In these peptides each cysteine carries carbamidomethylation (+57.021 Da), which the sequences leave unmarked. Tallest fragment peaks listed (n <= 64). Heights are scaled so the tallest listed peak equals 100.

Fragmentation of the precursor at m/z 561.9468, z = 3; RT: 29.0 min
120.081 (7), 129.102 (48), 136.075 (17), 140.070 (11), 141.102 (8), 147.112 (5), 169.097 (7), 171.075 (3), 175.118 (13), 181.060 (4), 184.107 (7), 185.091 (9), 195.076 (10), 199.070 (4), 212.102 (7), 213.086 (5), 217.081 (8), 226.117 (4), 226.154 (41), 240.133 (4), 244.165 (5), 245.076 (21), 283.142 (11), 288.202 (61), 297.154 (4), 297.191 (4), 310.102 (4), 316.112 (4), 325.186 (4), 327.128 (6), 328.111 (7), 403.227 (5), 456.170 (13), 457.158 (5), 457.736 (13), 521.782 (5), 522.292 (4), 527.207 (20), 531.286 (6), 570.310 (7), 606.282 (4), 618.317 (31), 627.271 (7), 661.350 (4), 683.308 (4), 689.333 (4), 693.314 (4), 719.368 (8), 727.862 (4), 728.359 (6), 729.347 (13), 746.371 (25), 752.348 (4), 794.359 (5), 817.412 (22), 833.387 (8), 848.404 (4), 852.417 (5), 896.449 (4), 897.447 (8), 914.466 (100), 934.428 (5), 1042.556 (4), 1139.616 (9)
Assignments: {"y1": 175.12, "y2": 288.20, "y3": 403.23, "y4": 531.29, "y5": 618.32, "y6": 746.37, "y7": 817.41, "y8": 914.47, "y8^2": 457.74, "y9": 1042.56, "y9^2": 521.78, "y10": 1139.62, "y10^2": 570.31, "y13^2": 727.86, "y6-H2O": 728.36, "y6-NH3": 729.35, "y8-H2O": 896.45, "b2-H2O": 212.10, "b2-NH3": 213.09, "b3-H2O": 327.13, "b3-NH3": 328.11, "b4-H2O": 456.17, "b4-NH3": 457.16, "b5-H2O": 527.21, "b7-H2O": 752.35, "int. AP-CO": 141.10, "int. AP": 169.10, "int. TD-H2O": 199.07, "int. TD": 217.08, "int. PK": 226.15, "int. DE": 245.08, "int. PAQ": 297.15, "int. APK": 297.19, "int. DEA": 316.11, "int. PAQSQD": 627.27}
Call: QTDEAPKPAQSQDLR - 99%
Modifications: none
Elemental formula: C69H114N22O27
Monoisotopic mass: 1682.8224 Da
Intensity explained: 69%
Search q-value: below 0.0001
Measured neutral mass: 1682.819 Da
Stretches of unproven order: Q1-T2, D3-A5

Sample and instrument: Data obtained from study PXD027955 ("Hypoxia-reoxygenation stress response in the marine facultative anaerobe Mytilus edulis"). Sample from Mytilus edulis. Recorded for this sample: material: digestive gland mitochondria; extract: phosphoprotein enrichment; treatment: normoxic control. Proteolysis was carried out with trypsin. The instrument was Q Exactive.